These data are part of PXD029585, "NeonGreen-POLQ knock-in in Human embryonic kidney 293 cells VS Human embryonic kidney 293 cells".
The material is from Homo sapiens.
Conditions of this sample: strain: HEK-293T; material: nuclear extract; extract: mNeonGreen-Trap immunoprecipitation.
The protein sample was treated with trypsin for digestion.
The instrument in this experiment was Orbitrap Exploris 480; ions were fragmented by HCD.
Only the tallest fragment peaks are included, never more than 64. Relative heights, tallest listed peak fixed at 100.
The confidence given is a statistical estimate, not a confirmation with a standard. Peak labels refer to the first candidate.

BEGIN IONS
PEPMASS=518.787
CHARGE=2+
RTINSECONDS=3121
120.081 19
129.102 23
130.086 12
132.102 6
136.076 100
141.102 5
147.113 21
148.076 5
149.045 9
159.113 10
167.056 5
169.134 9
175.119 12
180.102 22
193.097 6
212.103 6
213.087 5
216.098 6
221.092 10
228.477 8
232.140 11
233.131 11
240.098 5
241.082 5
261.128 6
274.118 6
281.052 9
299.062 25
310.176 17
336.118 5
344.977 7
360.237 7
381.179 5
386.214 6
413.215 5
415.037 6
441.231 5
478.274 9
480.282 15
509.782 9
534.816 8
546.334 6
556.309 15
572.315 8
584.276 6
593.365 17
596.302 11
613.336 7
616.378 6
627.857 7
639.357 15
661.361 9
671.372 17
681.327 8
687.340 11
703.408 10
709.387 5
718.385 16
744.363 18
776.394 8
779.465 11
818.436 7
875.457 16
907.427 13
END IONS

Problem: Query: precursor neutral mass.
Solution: It is 1035.559 Da, since (m/z − 1.00728) × 2 gives that value.

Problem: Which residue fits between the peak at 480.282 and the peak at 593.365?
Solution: Taking the difference yields 113.083, in agreement with leucine or isoleucine (L/I), residue mass 113.084.

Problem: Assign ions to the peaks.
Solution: 129.102 = y1-H2O, 130.086 = y1-NH3, 136.076 = Y immonium, 147.113 = y1, 240.098 = b2-H2O, 241.082 = b2-NH3, 310.176 = y2, 480.282 = y4, 509.782 = p-H2O^2+, 593.365 = y5, 596.302 = b6-H2O, 709.387 = b7-H2O, 779.465 = y7

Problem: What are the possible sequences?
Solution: {"QESVLGLYK": 0.99}

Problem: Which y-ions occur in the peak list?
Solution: y1, y2, y4, y5 and y7.

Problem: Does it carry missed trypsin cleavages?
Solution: Missed sites: 0.